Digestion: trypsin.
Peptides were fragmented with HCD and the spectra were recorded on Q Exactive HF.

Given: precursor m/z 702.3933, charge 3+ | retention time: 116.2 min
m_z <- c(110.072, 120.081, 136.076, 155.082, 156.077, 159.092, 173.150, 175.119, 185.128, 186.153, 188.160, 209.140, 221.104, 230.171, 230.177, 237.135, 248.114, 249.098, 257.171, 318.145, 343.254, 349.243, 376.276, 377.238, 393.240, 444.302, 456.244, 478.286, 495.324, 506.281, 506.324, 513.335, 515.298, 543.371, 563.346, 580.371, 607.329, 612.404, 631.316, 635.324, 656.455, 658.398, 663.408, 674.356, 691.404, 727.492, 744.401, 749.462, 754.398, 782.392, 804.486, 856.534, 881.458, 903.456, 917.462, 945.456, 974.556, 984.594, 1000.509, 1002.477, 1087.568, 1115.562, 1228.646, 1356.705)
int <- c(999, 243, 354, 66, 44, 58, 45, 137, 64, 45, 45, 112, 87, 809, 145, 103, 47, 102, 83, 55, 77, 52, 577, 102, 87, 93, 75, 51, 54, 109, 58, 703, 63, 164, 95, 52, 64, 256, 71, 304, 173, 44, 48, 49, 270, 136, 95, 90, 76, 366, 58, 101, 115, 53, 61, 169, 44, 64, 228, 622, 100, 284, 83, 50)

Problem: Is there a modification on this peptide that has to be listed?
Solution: The answer is yes: a TMT 6/10/11-plex tag on the N-terminus and a TMT 6/10/11-plex tag on K13.

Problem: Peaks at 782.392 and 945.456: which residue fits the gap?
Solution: The difference is 163.064, which corresponds to tyrosine (Y), residue mass 163.063.

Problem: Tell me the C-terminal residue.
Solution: It is lysine (K).

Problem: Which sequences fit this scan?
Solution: [TMT6plex]-FEEFYGLLQHVHK[TMT6plex] (confidence 99%)

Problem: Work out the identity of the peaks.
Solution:
| m/z | ion |
|---|---|
| 376.276 | y1 |
| 513.335 | y2 |
| 257.171 | y2++ |
| 612.404 | y3 |
| 749.462 | y4 |
| 377.238 | b1 |
| 506.281 | b2 |
| 635.324 | b3 |
| 782.392 | b4 |
| 945.456 | b5 |
| 1002.477 | b6 |
| 1115.562 | b7 |
| 1228.646 | b8 |
| 1356.705 | b9 |
| 495.324 | y2-H2O |
| 349.243 | a1 |
| 478.286 | a2 |
| 607.329 | a3 |
| 754.398 | a4 |
| 917.462 | a5 |
| 1087.568 | a7 |
| 209.140 | HV-CO internal |
| 237.135 | HV internal |
| 110.072 | Imm-H |
| 120.081 | Imm-F |
| 136.076 | Imm-Y |
| 230.171 | whole tag |

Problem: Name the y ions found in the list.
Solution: y1, y2, y3 and y4.